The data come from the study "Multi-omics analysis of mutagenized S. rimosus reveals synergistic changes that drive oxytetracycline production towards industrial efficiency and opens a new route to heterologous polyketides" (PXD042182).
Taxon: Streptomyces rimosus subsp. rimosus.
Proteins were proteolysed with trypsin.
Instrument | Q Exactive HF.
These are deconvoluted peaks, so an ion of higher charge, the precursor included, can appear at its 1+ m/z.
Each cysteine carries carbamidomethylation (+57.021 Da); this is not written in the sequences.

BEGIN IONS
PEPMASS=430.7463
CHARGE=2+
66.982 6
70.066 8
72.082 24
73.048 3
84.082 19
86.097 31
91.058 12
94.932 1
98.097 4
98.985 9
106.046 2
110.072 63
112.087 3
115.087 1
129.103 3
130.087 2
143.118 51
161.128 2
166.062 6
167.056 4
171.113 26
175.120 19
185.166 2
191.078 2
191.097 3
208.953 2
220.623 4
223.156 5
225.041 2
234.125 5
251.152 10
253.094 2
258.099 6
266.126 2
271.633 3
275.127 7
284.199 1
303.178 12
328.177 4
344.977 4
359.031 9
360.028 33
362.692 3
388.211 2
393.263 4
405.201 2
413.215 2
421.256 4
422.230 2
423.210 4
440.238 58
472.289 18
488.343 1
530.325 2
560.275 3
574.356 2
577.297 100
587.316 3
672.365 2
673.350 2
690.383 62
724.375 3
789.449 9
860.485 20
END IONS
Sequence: AVLHHQR, probability 99%
Formula: C37H61N15O9 | Monoisotopic mass: 859.4777 Da | Matched intensity: 72% | Bonds covered: 6 of 6 | Organism: Streptomyces rimosus | Observed mass: 859.478 Da | Residues the ladder does not order: none
Assignments:
y1: 175.120
y2: 303.178
y3: 440.238
y4: 577.297
y5: 690.383
y6: 789.449
b2: 171.113
b3: 284.199
b4: 421.256
y3-NH3: 423.210
y4-NH3: 560.275
y5-NH3: 673.350
a2: 143.118
a4: 393.263
prec-NH3 2+: 422.230
prec: 860.485
int(LH-CO): 223.156
int(LH): 251.152
int(HQ): 266.126
int(HH): 275.127
int(LHH): 388.211
Imm-V: 72.082
Imm-L/I: 86.097
Imm-H: 110.072
Imm-R-NH3: 112.087